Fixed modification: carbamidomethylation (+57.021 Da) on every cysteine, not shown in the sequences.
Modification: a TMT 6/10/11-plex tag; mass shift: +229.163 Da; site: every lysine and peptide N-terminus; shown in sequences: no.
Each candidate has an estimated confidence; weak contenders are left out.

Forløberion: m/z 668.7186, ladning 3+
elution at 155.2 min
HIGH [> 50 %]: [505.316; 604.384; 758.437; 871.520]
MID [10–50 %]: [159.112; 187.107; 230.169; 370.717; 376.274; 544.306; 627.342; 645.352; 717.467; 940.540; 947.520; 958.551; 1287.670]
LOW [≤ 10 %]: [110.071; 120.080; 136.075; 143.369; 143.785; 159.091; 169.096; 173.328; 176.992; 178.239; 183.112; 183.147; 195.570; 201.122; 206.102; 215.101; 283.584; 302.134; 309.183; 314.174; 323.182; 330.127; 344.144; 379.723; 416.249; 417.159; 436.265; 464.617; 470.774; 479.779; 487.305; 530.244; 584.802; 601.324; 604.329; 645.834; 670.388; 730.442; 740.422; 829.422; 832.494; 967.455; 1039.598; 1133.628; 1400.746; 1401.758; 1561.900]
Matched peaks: y2 at 505.32 | b4 at 758.44 | y3 at 604.38 | b5 at 871.52 | y1 at 376.27 | b9 at 1287.67 | b3 at 645.35 | b6-H2O at 940.54 | tag ion at 230.17 | b6 at 958.55 | y6 at 947.52 | internal SV at 187.11 | y4 at 717.47 | b2 at 544.31 | b3-H2O at 627.34 | internal SV-CO at 159.11 | y5 at 832.49 | internal LS at 201.12 | internal VDD at 330.13 | b1 at 416.25 | internal SVDD at 417.16 | y2-H2O at 487.31 | internal DDL at 344.14 | a4 at 730.44 | b4-H2O at 740.42 | immonium W at 159.09 | internal SVD at 302.13 | internal VD at 215.10 | b10 M+1 at 1401.76 | internal LS-H2O at 183.11 | b10 at 1400.75 | y8 at 1133.63 | internal SV-H2O at 169.10
Putative peptide: WQTLLSVDDLVEK
ID confidence: 99%
Modifications: only the fixed ones; Formula: C86[13C]8H152N18[15N]2O27; Error: -0.3 ppm; Explained intensity: 83%; Protein match: N-acetylglucosamine-6-sulfatase (GNS, A0ABI7XYQ8); Order not fixed by the main ion series: none

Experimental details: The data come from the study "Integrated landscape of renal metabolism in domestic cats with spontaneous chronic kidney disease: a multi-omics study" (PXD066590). This sample is of Felis catus origin. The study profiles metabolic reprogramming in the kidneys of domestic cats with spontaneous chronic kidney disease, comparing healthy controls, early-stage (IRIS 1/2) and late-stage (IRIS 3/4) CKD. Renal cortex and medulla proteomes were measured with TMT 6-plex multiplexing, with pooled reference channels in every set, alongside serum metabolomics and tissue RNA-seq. Experimental condition: material: kidney cortex. Cleavage enzyme: trypsin. Spectra were acquired on Orbitrap Fusion Lumos.